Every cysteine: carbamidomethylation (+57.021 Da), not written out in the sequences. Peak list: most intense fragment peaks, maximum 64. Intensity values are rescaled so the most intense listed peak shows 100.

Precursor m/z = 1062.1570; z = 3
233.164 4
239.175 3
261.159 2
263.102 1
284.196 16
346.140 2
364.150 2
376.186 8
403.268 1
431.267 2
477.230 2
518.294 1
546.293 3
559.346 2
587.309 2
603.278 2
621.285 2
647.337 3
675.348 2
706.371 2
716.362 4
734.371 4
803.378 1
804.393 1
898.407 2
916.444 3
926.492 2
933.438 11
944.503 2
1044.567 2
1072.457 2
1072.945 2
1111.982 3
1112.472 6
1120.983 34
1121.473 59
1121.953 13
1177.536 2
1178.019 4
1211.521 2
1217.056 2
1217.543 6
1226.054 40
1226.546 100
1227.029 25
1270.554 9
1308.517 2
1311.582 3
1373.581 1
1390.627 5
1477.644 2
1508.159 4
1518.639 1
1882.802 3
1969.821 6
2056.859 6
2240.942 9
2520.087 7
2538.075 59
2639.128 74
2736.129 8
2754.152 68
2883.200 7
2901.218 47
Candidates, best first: {"GILFDTSPIPSSSSSGSSSPSSADEEESQRR": 0.99}
PTMs: none; Formula: C129H206N38O56; Calculated mass: 3183.4440 Da; Error: +1.6 ppm; Cleavages seen: 17 of 30; Neutral mass: 3183.449 Da; Residues whose order the peaks leave open: G1-L3, S14-S18, P20-D24, S28-R31
Labelled peaks:
675.348 → y(5)
804.393 → y(6)
933.438 → y(7)
1390.627 → y(12)
1477.644 → y(13)
1882.802 → y(18)
1969.821 → y(19)
2056.859 → y(20)
1072.457 → y(21)^2+
2240.942 → y(22)
1120.983 → y(22)^2+
1177.536 → y(23)^2+
1226.054 → y(24)^2+
2538.075 → y(25)
2754.152 → y(27)
2901.218 → y(28)
284.196 → b(3)
431.267 → b(4)
546.293 → b(5)
647.337 → b(6)
734.371 → b(7)
944.503 → b(9)
2639.128 → b(27)
1373.581 → y(12)-NH3
1111.982 → y(22)-H2O^2+
1112.472 → y(22)-NH3^2+
1217.056 → y(24)-H2O^2+
1217.543 → y(24)-NH3^2+
2520.087 → y(25)-H2O
1311.582 → y(26)-NH3^2+
2736.129 → y(27)-H2O
2883.200 → y(28)-H2O
716.362 → b(7)-H2O
926.492 → b(9)-H2O
403.268 → a(4)
518.294 → a(5)
706.371 → a(7)
233.164 → int LF-CO
261.159 → int LF
263.102 → int FD
346.140 → int FDT-H2O
364.150 → int FDT
376.186 → int LFD
477.230 → int LFDT
1226.546 → y(24)^2+ iso1

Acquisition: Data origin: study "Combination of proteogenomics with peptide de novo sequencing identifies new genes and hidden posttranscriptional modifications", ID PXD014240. The material is from Sordaria macrospora. The proteins underwent trypsin digestion.